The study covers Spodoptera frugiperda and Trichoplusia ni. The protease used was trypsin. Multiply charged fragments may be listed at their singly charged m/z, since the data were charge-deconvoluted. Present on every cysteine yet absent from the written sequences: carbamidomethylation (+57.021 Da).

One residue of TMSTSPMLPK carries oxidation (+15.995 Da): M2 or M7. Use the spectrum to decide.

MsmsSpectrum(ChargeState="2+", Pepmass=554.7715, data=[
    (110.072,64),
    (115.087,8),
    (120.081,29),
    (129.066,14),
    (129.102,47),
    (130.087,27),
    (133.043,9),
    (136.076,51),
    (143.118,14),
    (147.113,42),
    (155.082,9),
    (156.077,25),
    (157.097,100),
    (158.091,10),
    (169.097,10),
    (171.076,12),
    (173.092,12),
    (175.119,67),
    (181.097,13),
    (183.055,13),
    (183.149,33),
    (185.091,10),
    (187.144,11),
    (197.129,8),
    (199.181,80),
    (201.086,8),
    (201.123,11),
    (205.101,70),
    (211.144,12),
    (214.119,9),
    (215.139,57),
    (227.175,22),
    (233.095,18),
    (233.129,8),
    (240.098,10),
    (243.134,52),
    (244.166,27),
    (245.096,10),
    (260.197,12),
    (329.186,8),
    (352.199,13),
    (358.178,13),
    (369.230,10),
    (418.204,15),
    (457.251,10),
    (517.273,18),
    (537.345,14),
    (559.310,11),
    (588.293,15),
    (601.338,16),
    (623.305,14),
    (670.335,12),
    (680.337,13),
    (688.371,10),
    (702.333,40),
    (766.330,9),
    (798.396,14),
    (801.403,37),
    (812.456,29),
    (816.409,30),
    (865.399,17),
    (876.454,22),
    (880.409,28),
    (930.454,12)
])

The modification is located at M7, i.e. TMSTSPM[Oxidation]LPK. Supporting ion data: b2 at 233.095, y5 at 601.338 and y8 at 876.454. Fit: M7, not M2.

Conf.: 0.99
Peak assignments:
m/z 205.101: a2
m/z 129.102: y1-H2O
m/z 147.113: y1
m/z 812.456: y8-CH4SO
m/z 244.166: y2
m/z 130.087: y1-NH3
m/z 876.454: y8
m/z 233.095: b2
m/z 601.338: y5
m/z 688.371: y6